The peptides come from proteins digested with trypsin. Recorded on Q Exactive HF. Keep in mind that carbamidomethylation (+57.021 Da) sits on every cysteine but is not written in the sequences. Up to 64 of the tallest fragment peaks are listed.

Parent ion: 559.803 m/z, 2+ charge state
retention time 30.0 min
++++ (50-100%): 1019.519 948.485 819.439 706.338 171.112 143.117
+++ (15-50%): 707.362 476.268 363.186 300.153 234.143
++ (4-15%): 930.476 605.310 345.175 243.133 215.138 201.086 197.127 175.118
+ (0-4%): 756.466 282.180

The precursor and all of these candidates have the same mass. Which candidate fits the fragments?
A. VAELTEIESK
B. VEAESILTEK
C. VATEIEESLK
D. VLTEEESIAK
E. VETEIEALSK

Pick A, VAELTEIESK.

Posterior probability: 0.99
Fragment ions:
a2: 143.117
b2: 171.112
int. LT-H2O: 197.127
int. AE: 201.086
int. LT: 215.138
y2: 234.143
int. EL: 243.133
b3: 300.153
y3-H2O: 345.175
y3: 363.186
y4: 476.268
y5: 605.310
y7: 819.439
y8-H2O: 930.476
y8: 948.485
y9: 1019.519